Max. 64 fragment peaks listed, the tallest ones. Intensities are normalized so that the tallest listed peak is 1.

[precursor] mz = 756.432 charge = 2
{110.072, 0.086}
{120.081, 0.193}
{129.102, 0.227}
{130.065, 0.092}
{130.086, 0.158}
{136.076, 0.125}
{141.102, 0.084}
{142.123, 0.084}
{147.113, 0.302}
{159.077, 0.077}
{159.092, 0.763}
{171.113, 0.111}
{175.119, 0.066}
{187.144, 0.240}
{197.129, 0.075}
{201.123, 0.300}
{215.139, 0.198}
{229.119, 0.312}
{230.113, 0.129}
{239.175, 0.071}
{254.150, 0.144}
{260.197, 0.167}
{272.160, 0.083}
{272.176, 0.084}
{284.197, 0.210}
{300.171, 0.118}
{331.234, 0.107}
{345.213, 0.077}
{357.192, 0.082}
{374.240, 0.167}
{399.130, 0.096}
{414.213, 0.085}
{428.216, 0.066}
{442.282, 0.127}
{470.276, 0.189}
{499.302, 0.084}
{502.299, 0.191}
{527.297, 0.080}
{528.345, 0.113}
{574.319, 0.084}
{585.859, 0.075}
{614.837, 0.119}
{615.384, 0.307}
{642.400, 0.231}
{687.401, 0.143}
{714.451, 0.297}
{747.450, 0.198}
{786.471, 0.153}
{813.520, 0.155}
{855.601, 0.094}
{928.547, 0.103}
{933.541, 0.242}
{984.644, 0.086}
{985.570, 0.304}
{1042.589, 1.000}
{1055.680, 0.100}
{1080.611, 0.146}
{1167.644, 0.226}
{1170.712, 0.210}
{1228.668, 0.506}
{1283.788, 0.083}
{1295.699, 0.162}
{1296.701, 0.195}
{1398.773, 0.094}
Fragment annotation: 147.113 = y1 +K; 260.197 = y2 +L; 374.240 = y3 +N; 502.299 = y4 +Q; 615.384 = y5 +L; 714.451 = y6 +V; 813.520 = y7 +V; 928.547 = y8 +D; 985.570 = y9 +G; 1042.589 = y10 +G; 1228.668 = y11 +W; 614.837 = y11++; 1398.773 = y13 +GI; 171.113 = b2 +IG; 284.197 = b3 +I; 470.276 = b4 +W; 527.297 = b5 +G; 129.102 = y1-H2O; 130.086 = y1-NH3; 442.282 = a4; 499.302 = a5; 272.176 = internal-IW-CO; 300.171 = internal-IW; 357.192 = internal-GIW; 414.213 = internal-GIWG; 159.092 = imm. W
Call: IGIWGGDVVLQNLK, 99%
Mods: none
Molecular formula: C70H114N18O19
Calculated mass: 1510.8508 Da
Explained intensity: 53%
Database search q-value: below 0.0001
Protein match: Intermembrane lipid transfer protein Vps13 (Vps13, A1Z713)
Residues: 29-42
Observed mass: 1510.849 Da
Stretches of unproven order: none

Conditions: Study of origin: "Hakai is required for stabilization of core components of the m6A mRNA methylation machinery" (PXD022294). The sample was prepared from Drosophila melanogaster. The sample: strain: S2R+; material: cells; genotype: control knockdown (lacZ dsRNA). Enzymatic digestion was performed using trypsin. Note that the data were acquired on Q Exactive Plus with HCD fragmentation.